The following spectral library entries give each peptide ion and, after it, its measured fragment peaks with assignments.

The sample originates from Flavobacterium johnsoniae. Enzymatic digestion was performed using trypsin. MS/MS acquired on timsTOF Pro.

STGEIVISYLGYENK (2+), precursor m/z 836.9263
228.097(0.01) = b(3)-H2O
261.156(0.02) = y(2)
300.153(0.02) = int. GEI
347.155(0.05) = a(4)
357.139(0.04) = b(4)-H2O
372.190(0.01) = y(3)-H2O
375.150(0.12) = b(4)
390.200(0.05) = y(3)
399.226(0.02) = int. GEIV
401.202(0.01) = int. TGEI
437.282(0.01)
438.197(0.01)
460.240(0.05) = a(5)
470.224(0.06) = b(5)-H2O
474.217(0.03)
488.234(0.15) = b(5)
512.307(0.01)
534.253(0.02)
551.281(0.03)
553.263(0.03) = y(4)
559.310(0.06) = a(6)
569.291(0.03) = b(6)-H2O
570.299(0.03)
587.305(0.13) = b(6)
589.298(0.01)
593.270(0.01)
605.363(0.01)
610.283(0.14) = y(5)
656.326(0.02)
674.332(0.01)
682.378(0.01) = b(7)-H2O
683.381(0.02)
700.388(0.10) = b(7)
701.799(0.01)
720.319(0.01)
723.366(0.07) = y(6)
723.378(0.03)
732.866(0.01)
745.399(0.01)
751.399(0.01)
769.406(0.02) = b(8)-H2O
787.417(0.04) = b(8)
828.430(0.03)
838.938(0.01)
886.430(0.10) = y(7)
933.480(0.01)
955.453(0.01) = y(8)-H2O
973.463(0.23) = y(8)
1063.570(0.03) = b(10)
1068.539(0.02) = y(9)-H2O
1086.548(0.18) = y(9)
1117.574(0.02)
1185.615(0.15) = y(10)
1298.698(0.04) = y(11)
1674.918(1.00)
Probability: 99%

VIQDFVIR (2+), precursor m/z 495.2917
200.138(0.04)
213.159(0.02) = b(2)
225.120(0.02)
288.200(0.02) = y(2)
327.148(0.01)
359.172(0.02)
362.173(0.02)
380.211(0.03) = y(6)-H2O^2
388.272(0.02)
413.204(0.02)
415.764(0.01)
426.209(0.02)
444.232(0.01)
444.265(0.02)
446.261(0.04)
471.234(0.01)
472.238(0.01)
472.258(0.02)
473.205(0.01)
479.755(0.03)
486.274(0.02)
486.787(0.01)
488.333(0.01)
490.237(0.03)
492.196(0.01)
502.323(0.02)
517.311(0.01) = y(4)-NH3
534.339(0.16) = y(4)
536.349(0.03)
583.329(0.02)
586.293(0.02) = b(5)-NH3
587.310(0.02)
589.357(0.02)
603.311(0.03) = b(5)
618.362(0.10)
632.342(0.02) = y(5)-NH3
644.409(0.02)
649.278(0.02)
649.361(0.34) = y(5)
652.332(0.01)
660.356(0.01)
662.290(0.02)
671.384(0.02)
675.366(0.01)
685.921(0.02)
695.326(0.01)
704.219(0.01)
716.390(0.01)
731.441(0.08)
760.400(0.11) = y(6)-NH3
765.364(0.01)
769.378(0.02)
777.424(1.00) = y(6)
780.380(0.01)
845.535(0.02)
890.511(0.07) = y(7)
Probability: 99%